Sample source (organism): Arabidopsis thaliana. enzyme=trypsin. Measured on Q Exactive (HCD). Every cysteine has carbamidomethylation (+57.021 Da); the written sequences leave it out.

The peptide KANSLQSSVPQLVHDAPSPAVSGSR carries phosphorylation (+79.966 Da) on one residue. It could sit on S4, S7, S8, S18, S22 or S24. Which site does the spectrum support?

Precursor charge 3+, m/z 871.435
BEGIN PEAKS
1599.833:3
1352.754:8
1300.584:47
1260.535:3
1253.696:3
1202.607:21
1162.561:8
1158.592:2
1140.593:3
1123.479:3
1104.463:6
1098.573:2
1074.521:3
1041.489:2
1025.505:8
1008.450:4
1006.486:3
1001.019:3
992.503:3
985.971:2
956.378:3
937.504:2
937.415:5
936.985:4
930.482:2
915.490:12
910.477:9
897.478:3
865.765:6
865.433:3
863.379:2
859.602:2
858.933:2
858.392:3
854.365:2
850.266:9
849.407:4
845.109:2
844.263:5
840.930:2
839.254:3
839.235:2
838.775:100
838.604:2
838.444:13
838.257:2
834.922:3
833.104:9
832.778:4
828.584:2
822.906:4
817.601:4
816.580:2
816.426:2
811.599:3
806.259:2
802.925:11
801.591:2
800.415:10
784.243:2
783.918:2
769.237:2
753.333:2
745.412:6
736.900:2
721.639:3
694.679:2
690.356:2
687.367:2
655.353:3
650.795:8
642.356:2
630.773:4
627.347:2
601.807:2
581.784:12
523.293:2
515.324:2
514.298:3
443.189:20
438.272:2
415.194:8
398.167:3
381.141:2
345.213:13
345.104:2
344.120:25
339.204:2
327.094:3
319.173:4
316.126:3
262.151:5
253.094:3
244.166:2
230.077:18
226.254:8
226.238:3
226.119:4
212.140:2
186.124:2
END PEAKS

The site that agrees with y2 at 262.151 and y3 at 319.173 is S22 and not S24. The ion evidence from y7 at 753.333 and b18++ at 930.482 matches a modified S22 and not a modification on S18. The site that agrees with b15++ at 802.925, b16++ at 838.444 and b9 at 915.490 is S22 and not S8. It is on S22, making the peptide KANSLQSSVPQLVHDAPSPAVS(ph)GSR.

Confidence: fairly high, 95%
Explained peaks:
ion	m/z
internal PQ	226.119
internal HD	253.094
y2	262.151
y3	319.173
internal PQL	339.204
internal VPQL	438.272
b5	514.298
y12-H3PO4++	581.784
b12++	627.347
y12++	630.773
b6	642.356
y7-H3PO4	655.353
internal PQLVHD	690.356
b14-NH3++	736.900
b14++	745.412
y7	753.333
y16-H3PO4++	800.415
b15++	802.925
b8	816.426
b16++	838.444
p-H3PO4+++	838.775
y16++	849.407
p-H2O+++	865.433
p-NH3+++	865.765
b9-H2O	897.478
y10-H3PO4	910.477
b9	915.490
b18++	930.482
y19-H3PO4++	936.985
y9	937.415
y19++	985.971
y20-H3PO4++	1001.019
y10	1008.450
y11-H3PO4	1025.505
y20-NH3++	1041.489
b22-H3PO4++	1098.573
y11	1123.479
b11	1140.593
y12-H3PO4	1162.561
b12	1253.696
y12	1260.535
b13	1352.754
y16-H3PO4	1599.833